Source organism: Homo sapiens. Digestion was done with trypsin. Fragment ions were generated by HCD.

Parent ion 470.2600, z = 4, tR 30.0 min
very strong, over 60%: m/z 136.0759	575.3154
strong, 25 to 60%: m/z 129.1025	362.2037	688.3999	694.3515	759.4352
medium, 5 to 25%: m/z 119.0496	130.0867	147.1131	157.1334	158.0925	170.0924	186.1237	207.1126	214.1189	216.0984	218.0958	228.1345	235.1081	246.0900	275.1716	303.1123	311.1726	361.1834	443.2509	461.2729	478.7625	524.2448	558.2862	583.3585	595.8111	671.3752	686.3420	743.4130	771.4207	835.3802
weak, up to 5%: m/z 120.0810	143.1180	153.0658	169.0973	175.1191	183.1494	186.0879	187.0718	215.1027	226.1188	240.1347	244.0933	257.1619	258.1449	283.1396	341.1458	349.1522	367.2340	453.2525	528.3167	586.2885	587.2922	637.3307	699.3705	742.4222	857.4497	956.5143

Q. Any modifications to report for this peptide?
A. No, none to report.

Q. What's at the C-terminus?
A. Lysine, written K.

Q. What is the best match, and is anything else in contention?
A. GKKVDGSVNAYAINVSQK
P(correct): 99%
Alternative assignments: -

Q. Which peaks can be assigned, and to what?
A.
147.1131 → y1+
275.1716 → y2+
362.2037 → y3+
461.2729 → y4+
575.3154 → y5+
688.3999 → y6+
759.4352 → y7+
186.1237 → b2+
528.3167 → b5+
956.5143 → b10+
478.7625 → b10++
595.8111 → b12++
129.1025 → y1-H2O+
130.0867 → y1-NH3+
257.1619 → y2-H2O+
258.1449 → y2-NH3+
558.2862 → y5-NH3+
671.3752 → y6-NH3+
169.0973 → b2-NH3+
857.4497 → b17-H2O++
158.0925 → int(NA-CO)
186.0879 → int(NA)
207.1126 → int(AY-CO)
214.1189 → int(VN)
215.1027 → int(VD)
216.0984 → int(SQ)
228.1345 → int(IN)
235.1081 → int(AY)
349.1522 → int(NAY)
136.0759 → Imm-Y

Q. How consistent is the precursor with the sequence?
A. Theoretical m/z 470.2574; mass error +5.4 ppm.

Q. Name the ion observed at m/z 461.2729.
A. m/z: 461.2729 | Ion: y4+ | Description: the last 4 residues (VSQK), charge 1+

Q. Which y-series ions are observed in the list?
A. y1, y2, y3, y4, y5, y6 and y7.